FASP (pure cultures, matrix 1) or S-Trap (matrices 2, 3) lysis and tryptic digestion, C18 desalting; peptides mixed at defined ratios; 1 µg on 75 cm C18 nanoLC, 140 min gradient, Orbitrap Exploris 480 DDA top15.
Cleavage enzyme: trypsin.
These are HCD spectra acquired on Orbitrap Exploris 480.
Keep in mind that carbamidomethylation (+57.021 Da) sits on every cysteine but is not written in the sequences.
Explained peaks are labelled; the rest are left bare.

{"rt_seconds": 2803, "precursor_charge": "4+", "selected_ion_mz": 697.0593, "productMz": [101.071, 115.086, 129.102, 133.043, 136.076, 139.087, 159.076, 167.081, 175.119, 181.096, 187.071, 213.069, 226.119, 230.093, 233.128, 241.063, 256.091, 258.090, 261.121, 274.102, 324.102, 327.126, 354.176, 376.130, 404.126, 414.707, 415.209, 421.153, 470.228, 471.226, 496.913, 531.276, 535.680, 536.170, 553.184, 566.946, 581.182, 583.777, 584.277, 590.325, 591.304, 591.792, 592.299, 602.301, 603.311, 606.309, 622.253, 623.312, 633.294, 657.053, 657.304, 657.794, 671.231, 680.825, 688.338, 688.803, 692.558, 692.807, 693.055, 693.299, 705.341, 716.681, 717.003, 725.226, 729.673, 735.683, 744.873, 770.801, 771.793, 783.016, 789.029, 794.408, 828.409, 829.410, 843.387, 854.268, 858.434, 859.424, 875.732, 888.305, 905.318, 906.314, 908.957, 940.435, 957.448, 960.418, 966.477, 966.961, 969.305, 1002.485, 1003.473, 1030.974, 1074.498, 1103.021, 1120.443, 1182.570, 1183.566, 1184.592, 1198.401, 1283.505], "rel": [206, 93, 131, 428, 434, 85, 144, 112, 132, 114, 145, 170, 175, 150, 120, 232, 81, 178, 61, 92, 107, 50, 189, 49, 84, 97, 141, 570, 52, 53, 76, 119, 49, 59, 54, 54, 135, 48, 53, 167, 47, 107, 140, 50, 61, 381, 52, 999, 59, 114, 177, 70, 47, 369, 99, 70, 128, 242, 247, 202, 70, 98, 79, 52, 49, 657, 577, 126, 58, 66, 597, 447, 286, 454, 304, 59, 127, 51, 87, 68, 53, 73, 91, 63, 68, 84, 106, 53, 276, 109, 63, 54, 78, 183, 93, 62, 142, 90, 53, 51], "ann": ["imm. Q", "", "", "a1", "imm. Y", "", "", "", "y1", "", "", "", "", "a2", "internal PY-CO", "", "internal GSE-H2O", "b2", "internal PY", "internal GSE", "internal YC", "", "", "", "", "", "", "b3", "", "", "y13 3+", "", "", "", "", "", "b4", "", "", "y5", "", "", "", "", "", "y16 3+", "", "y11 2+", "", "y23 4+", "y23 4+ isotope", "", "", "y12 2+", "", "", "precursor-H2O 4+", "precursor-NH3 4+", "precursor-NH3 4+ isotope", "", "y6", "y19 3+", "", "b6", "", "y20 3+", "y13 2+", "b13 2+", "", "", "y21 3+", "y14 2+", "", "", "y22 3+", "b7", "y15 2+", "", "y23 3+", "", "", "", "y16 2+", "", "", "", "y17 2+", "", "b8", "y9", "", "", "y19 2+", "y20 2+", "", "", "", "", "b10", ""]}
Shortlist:
1. CPYCGSEDTQVKDSRPAEDNTSIR (prob. 99%)
Modifications: only the fixed ones
Monoisotopic mass: 2784.2079 Da
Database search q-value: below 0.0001
Source protein: Transcriptional repressor NrdR (nrdR, B5ZXT9)
Order not shown by the fragments: S14-R15, P16-E18, N20-I23